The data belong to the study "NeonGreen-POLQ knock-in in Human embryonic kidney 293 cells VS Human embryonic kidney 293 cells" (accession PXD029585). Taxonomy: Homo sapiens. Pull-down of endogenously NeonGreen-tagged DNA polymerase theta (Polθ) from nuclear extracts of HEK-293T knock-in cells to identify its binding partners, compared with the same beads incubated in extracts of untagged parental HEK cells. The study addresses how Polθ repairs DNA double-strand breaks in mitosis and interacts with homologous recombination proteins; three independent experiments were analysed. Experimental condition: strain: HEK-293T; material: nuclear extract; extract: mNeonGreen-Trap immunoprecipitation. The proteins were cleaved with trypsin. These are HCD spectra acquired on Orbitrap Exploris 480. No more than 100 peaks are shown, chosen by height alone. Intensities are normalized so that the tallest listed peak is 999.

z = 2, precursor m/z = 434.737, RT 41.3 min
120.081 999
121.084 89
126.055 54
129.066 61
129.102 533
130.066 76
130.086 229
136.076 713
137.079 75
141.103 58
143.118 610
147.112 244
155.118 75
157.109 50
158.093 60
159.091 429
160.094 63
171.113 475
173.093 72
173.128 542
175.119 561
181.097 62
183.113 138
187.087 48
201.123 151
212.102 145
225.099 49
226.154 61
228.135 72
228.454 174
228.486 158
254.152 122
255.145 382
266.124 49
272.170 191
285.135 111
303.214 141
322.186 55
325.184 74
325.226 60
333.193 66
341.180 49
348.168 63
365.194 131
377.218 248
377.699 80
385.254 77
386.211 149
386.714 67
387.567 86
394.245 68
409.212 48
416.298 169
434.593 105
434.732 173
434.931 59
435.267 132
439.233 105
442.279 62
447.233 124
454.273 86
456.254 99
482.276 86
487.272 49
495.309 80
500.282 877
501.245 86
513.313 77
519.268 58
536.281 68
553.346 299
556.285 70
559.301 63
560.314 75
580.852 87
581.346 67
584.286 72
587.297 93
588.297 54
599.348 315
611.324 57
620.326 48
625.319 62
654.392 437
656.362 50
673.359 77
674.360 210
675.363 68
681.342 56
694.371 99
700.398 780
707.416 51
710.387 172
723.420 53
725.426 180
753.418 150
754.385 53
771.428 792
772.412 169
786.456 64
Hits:
  PPNINWK (high)
PTMs: none | Calculated mass: 867.4603 Da | Explained intensity: 19% | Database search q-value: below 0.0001 | Residues whose order the peaks leave open: none
Annotated peaks: 129.102 y1-H2O, 130.086 y1-NH3, 147.112 y1, 159.091 imm(W), 160.094 imm(W) isotope, 333.193 y2, 377.699 y6-NH3(2+), 386.211 y6(2+), 386.714 y6(2+) isotope, 447.233 y3, 536.281 b5, 560.314 y4, 674.360 y5, 675.363 y5 isotope, 754.385 y6-NH3, 771.428 y6